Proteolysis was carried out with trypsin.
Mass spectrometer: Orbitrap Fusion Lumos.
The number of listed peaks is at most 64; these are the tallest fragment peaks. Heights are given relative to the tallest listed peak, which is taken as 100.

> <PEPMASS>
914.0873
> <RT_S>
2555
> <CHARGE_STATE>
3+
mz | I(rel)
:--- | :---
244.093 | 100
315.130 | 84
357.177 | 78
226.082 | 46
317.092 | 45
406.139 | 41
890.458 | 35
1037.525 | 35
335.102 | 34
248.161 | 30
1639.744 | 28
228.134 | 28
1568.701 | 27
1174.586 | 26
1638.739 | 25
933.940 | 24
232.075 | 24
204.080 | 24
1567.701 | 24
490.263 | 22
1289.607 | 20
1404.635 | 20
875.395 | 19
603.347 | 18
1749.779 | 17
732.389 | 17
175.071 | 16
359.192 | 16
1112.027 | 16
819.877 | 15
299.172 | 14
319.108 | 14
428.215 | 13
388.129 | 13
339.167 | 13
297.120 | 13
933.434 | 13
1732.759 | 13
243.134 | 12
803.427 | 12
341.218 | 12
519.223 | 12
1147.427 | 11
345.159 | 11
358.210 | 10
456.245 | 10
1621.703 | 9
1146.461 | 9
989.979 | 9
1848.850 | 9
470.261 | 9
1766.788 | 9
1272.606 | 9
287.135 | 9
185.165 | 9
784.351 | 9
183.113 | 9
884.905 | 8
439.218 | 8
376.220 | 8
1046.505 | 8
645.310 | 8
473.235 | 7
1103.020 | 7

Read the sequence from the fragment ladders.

With m/z 914.0873 and charge 3+, the precursor has a neutral mass of 2739.240 Da.

In the y series, reading runs from the C-terminus and begins at water plus a proton (19.018):
y2 248.161: +229.143 = a gap that may be K + T (this step gives no order)
y3 376.220: +128.059 = Q
y4 490.263: +114.043 = N
y5 603.347: +113.084 = L/I
y6 732.389: +129.042 = E
y7 803.427: +71.038 = A
y8 890.458: +87.031 = S
y9 1037.525: +147.067 = F
y10 1174.586: +137.061 = H
y11 1289.607: +115.021 = D
y12 1404.635: +115.028 = D
y13 1567.701: +163.066 = Y
y14 1638.739: +71.038 = A
y15 1766.788: +128.049 = Q
Whole peptide (MH+) minus the last y ion: 973.46 = a gap that this step does not resolve

b series, read from the N-terminus, starting from a proton (1.007):
b2 175.071: +174.064 = possibly S + S
b3 335.102: +160.031 = C(+57.02)
b4 406.139: +71.037 = A
b5 519.223: +113.084 = L/I
b? 875.395: +356.172 = a gap that this step does not resolve

b 875.395 plus y 1766.788 differs from the neutral mass plus two protons by 99.07 = V

Putting the steps together: [174.064]C(cam)AL[356.172]VQAYDDHFSAELNQ[229.143]. This is not a full sequence. Mass does not tell L from I, so L stands for either.

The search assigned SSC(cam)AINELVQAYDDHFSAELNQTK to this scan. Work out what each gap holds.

Gap 174.064 -> SS (174.064)
Gap 356.172 -> NEL (356.170)
Gap 229.143 -> TK (229.143)
Its calculated mass is 2739.245 Da, and the precursor gives 2739.240.

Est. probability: 0.99
Labelled peaks: y2 248.16; y3 376.22; y4 490.26; y5 603.35; y6 732.39; y7 803.43; y8 890.46; y9 1037.53; y10 1174.59; y11 1289.61; y11++ 645.31; y12 1404.64; y13 1567.70; y13++ 784.35; y14 1638.74; y14++ 819.88; y15 1766.79; y16++ 933.43; y17++ 989.98; b2 175.07; b3 335.10; b4 406.14; b5 519.22; b8 875.40; y3-H2O 358.21; y3-NH3 359.19; y4-NH3 473.24; y14-NH3 1621.70; y15-NH3 1749.78; y16-NH3 1848.85; b3-H2O 317.09; b4-H2O 388.13; internal-C(cam)A-CO 204.08; internal-NE-H2O 226.08; internal-IN 228.13; internal-C(cam)A 232.08; internal-EL 243.13; internal-NE 244.09; internal-AIN 299.17; internal-SC(cam)A 319.11; internal-INE-H2O 339.17; internal-LVQ 341.22; internal-C(cam)AI 345.16; internal-INE 357.18; internal-AINE 428.22; internal-NELV 456.25; internal-INEL 470.26; y16++ 13C 933.94; y13 13C 1568.70; y14 13C 1639.74